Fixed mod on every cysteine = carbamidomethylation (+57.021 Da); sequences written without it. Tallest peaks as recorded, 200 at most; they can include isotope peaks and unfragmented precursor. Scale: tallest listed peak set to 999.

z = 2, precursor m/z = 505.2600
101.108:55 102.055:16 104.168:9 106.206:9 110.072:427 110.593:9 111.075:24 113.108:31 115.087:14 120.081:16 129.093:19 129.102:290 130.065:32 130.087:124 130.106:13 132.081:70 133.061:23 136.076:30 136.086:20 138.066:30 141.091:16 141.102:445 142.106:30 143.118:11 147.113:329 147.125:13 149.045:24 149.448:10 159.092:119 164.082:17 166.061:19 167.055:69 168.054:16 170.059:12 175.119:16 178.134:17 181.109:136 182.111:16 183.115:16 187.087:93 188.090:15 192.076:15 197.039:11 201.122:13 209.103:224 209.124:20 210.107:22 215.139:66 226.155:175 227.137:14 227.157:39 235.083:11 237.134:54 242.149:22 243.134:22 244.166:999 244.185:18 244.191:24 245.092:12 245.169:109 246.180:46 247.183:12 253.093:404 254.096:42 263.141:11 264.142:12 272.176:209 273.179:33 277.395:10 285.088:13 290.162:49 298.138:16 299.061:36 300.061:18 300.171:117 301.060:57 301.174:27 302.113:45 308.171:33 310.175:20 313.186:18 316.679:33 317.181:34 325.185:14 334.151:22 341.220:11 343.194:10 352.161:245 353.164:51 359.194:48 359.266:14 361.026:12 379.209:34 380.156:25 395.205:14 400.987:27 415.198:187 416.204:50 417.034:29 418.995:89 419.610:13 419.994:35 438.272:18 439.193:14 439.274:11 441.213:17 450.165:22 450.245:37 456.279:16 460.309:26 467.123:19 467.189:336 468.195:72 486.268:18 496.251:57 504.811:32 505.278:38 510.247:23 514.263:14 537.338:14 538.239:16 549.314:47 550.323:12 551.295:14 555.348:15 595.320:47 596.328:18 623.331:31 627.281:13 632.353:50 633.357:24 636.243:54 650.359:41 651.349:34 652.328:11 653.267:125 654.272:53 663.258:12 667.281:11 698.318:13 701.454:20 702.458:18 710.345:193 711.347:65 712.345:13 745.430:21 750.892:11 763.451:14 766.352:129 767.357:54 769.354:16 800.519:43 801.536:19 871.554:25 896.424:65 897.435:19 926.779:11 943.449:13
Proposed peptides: {"LWDVHDPK": 0.99}
PTMs: none
Elemental formula: C47H68N12O13
Intensity explained: 52%
Measured neutral mass: 1008.505 Da
Order not fixed by the main ion series: none
Marked peaks: 147.113 is y1, 244.166 is y2, 359.194 is y3, 496.251 is y4, 595.320 is y5, 710.345 is y6, 896.424 is y7, 300.171 is b2, 415.198 is b3, 514.263 is b4, 766.352 is b6, 129.102 is y1-18, 130.087 is y1-17, 226.155 is y2-18, 227.137 is y2-17, 272.176 is a2, 486.268 is a4, 352.161 is DVH internal, 467.189 is DVHD internal, 538.239 is WDVH internal, 101.108 is imm. K, 110.072 is imm. H, 159.092 is imm. W, 111.075 is imm. H isotope, 130.106 is y1-18 isotope, 227.157 is y2-18 isotope, 273.179 is a2 isotope, 301.174 is b2 isotope, 353.164 is DVH internal isotope, 416.204 is b3 isotope, 468.195 is DVHD internal isotope, 596.328 is y5 isotope, 711.347 is y6 isotope, 712.345 is y6 2nd isotope, 767.357 is b6 isotope, 897.435 is y7 isotope

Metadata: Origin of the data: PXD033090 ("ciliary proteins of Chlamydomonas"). Source organism: Chlamydomonas reinhardtii. Experimental condition: strain: 21gr (CC-1690, mt+); genotype: wild type; material: cilia. enzyme=trypsin. The measurements used Q Exactive HF as the mass spectrometer and HCD for fragmentation.